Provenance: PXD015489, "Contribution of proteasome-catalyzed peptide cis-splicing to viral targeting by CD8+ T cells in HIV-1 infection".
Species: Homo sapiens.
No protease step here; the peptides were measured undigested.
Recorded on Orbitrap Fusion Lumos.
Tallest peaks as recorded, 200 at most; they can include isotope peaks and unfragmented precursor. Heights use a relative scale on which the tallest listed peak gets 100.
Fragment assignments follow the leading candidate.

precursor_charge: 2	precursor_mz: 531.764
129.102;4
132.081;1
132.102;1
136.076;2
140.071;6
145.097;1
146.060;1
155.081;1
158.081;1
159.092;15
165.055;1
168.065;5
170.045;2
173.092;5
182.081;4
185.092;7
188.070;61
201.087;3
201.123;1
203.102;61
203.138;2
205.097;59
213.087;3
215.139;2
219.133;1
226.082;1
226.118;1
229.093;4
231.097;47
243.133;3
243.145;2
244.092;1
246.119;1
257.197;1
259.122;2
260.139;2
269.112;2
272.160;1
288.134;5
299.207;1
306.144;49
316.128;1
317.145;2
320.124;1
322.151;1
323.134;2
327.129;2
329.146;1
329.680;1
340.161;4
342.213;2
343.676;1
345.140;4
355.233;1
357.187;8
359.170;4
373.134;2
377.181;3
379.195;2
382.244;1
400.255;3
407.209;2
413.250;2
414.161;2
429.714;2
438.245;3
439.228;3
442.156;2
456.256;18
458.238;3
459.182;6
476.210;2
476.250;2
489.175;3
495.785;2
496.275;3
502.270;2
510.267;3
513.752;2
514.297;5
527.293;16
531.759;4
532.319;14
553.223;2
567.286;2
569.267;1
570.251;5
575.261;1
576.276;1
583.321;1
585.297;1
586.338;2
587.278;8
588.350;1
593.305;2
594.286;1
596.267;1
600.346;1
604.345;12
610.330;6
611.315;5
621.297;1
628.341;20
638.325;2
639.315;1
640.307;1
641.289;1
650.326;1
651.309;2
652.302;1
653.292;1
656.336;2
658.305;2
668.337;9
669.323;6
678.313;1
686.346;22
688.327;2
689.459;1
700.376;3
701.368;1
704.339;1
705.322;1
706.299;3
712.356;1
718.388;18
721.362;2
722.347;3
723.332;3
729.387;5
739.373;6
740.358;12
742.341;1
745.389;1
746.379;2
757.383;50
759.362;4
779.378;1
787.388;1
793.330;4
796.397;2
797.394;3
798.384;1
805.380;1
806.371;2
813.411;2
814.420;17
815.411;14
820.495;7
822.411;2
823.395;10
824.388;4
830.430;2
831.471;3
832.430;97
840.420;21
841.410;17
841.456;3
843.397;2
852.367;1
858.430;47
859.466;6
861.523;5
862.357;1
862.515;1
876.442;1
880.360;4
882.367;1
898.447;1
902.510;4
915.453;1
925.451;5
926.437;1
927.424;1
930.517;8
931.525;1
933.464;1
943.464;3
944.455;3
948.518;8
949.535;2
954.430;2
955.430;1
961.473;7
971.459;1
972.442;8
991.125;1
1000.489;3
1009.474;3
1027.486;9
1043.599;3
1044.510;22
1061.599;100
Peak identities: 205.097 y1, 306.144 y2, 377.181 y3, 476.250 y4, 604.345 y5, 718.388 y6, 832.430 y7, 961.473 y8, 231.097 b2, 345.140 b3, 459.182 b4, 587.278 b5, 686.346 b6, 343.676 b6++, 757.383 b7, 379.195 b7++, 858.430 b8, 288.134 y2-H2O, 359.170 y3-H2O, 458.238 y4-H2O, 586.338 y5-H2O, 700.376 y6-H2O, 814.420 y7-H2O, 815.411 y7-NH3, 943.464 y8-H2O, 944.455 y8-NH3, 213.087 b2-H2O, 327.129 b3-H2O, 442.156 b4-NH3, 569.267 b5-H2O, 570.251 b5-NH3, 668.337 b6-H2O, 669.323 b6-NH3, 739.373 b7-H2O, 740.358 b7-NH3, 840.420 b8-H2O, 841.410 b8-NH3, 203.102 a2, 317.145 a3, 729.387 a7, 145.097 int(AT-CO), 155.081 int(AT-H2O), 173.092 int(AT), 226.082 int(EN-H2O), 229.093 int(NN), 243.145 int(NK), 244.092 int(EN), 272.160 int(VAT), 299.207 int(KVA), 342.213 int(NKV), 357.187 int(NNK), 400.255 int(KVAT), 413.250 int(NKVA), 456.256 int(NNKV), 159.092 imm. W
Candidate sequences:
* TENNKVATW - near certain, 99%
Modified residues: none | Molecular formula: C46H71N13O16 | Bonds covered: 8 of 8 | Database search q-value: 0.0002 | Protein match: E3 ubiquitin-protein ligase UBR5 (UBR5, O95071) | Protein positions: 438-446 | Protein's organism: Homo sapiens